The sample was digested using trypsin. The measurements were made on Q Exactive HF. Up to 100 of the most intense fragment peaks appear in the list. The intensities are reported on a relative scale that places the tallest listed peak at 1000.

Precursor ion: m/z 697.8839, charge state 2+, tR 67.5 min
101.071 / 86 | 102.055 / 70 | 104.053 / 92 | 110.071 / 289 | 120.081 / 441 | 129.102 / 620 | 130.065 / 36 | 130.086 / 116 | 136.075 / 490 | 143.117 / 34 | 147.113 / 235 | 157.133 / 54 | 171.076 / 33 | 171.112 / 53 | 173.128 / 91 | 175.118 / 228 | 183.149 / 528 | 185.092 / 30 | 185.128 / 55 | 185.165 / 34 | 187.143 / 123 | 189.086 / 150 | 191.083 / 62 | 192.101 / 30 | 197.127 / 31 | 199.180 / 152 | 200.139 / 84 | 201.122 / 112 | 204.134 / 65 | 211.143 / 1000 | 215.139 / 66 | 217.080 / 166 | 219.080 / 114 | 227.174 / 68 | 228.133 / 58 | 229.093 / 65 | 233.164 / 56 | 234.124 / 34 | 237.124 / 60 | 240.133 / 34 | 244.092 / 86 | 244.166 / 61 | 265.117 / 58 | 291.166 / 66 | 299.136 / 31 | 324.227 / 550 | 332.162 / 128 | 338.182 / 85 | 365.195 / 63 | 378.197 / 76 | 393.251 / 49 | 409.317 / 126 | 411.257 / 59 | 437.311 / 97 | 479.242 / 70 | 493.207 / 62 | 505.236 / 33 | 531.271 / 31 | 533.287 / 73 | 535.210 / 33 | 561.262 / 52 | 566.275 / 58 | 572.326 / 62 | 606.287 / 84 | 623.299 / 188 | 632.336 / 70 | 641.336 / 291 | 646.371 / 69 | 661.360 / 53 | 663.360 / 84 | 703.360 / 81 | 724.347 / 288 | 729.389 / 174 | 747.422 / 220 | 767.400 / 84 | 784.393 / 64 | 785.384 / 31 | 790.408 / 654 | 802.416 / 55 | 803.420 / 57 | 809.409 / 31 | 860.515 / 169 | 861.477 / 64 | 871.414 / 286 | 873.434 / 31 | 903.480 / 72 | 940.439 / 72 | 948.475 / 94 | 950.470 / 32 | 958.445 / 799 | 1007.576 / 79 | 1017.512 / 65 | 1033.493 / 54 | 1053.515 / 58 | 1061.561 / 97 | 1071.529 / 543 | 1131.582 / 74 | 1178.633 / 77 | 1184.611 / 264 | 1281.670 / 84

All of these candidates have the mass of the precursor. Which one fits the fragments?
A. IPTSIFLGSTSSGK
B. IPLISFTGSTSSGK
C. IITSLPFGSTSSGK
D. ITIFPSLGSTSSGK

B = IPLISFTGSTSSGK. How many b and y ions match? 11 for A, 17 for B, 10 for C and 10 for D.

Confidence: probable
Ion assignments:
120.081 imm F
129.102 y1-H2O
130.086 y1-NH3
147.113 y1
171.076 int(ST-H2O)
173.128 int(IS-CO)
183.149 a2
189.086 int(ST)
199.180 int(LI-CO)
201.122 int(IS)
204.134 y2
211.143 b2
227.174 int(LI)
291.166 y3
324.227 b3
378.197 y4
409.317 a4
411.257 int(PLIS)
437.311 b4
479.242 y5
566.275 y6
623.299 y7
632.336 y13-H2O++
641.336 y13++
724.347 y8
871.414 y9
940.439 y10-H2O
958.445 y10
1053.515 y11-H2O
1071.529 y11
1184.611 y12
1281.670 y13
Further peaks fit a co-eluting peptide: YTNNIPEIFER (2+, m/z 698.35): y1 175.118, b2 265.117, b4 493.207, b5 606.287, y6 790.408, y9 1131.582